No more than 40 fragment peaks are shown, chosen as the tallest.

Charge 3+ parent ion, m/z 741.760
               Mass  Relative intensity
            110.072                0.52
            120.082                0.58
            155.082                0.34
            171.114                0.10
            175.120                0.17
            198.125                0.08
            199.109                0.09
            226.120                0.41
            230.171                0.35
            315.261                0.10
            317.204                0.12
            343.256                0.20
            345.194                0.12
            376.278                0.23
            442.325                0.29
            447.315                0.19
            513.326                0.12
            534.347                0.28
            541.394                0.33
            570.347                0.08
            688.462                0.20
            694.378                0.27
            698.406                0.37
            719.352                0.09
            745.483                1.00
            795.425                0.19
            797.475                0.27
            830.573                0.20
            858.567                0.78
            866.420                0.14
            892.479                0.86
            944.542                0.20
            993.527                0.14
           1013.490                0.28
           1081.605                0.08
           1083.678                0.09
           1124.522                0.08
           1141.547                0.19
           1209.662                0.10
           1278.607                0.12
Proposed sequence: (+229.16)-IVVFGLPGAFTPTC(+57.02)SAK(+229.16)
Reliability: 99%
PTMs: a TMT 6/10/11-plex tag on the N-terminus, carbamidomethylation on C14 and a TMT 6/10/11-plex tag on K17
Share of listed intensity explained: 70%
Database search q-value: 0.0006
Protein's organism: Cupriavidus necator
Identified fragments:
y(1): 376.278
y(2): 447.315
y(3): 534.347
y(4): 694.378
y(5): 795.425
y(6): 892.479
y(7): 993.527
b(1): 343.256
b(2): 442.325
b(3): 541.394
b(4): 688.462
b(5): 745.483
b(6): 858.567
b(9): 1083.678
a(1): 315.261
a(6): 830.573
internal-PG: 155.082
internal-GL: 171.114
internal-TP: 199.109
internal-PGA: 226.120
imm. F: 120.082
tag ion: 230.171

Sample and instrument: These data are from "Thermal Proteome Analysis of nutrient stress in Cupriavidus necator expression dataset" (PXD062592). Source organism: Cupriavidus necator H16. Conditions of this sample: strain: H16; material: cells. The proteins were cleaved with trypsin. The instrument used was Q Exactive. Multiply charged fragments may be listed at their singly charged m/z, since the data were charge-deconvoluted.